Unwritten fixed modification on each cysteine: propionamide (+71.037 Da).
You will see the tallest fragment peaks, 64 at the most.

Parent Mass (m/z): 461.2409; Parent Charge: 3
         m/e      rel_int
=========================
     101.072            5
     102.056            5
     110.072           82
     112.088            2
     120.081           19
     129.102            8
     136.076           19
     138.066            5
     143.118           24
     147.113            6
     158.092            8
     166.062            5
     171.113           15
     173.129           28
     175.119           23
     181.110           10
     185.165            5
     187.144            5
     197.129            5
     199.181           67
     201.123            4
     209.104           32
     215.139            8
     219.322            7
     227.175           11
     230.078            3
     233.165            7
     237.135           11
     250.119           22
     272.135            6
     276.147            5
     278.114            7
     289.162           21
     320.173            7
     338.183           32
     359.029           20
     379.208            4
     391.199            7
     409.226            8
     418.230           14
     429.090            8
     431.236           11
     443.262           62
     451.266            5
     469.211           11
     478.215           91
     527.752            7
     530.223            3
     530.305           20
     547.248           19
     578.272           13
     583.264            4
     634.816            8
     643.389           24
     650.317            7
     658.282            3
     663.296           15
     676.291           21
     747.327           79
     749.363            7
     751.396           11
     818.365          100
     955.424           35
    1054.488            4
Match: LLTVHAAEEENR (prob. 0.99)
Chemical formula: C58H96N18O21 | Theoretical neutral mass: 1380.6997 Da | Bond coverage: 10 of 11 | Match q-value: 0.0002 | Neutral mass: 1380.701 Da | Stretches of unproven order: none
Marked peaks: 175.119 is y1, 289.162 is y2, 547.248 is y4, 676.291 is y5, 747.327 is y6, 818.365 is y7, 955.424 is y8, 478.215 is y8++, 1054.488 is y9, 527.752 is y9++, 578.272 is y10++, 634.816 is y11++, 227.175 is b2, 158.092 is y1-NH3, 272.135 is y2-NH3, 530.223 is y4-NH3, 658.282 is y5-H2O, 469.211 is y8-H2O++, 199.181 is a2, 173.129 is TV-CO internal, 181.110 is HA-CO internal, 187.144 is LT-CO internal, 197.129 is LT-H2O internal, 201.123 is TV internal, 209.104 is HA internal, 215.139 is LT internal, 237.135 is VH internal, 320.173 is TVH-H2O internal, 338.183 is TVH internal, 379.208 is VHAA internal, 451.266 is LTVH internal, 102.056 is imm E, 110.072 is imm H, 112.088 is imm R-NH3

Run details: The peptides come from proteins digested with trypsin. Spectrometer: Q Exactive.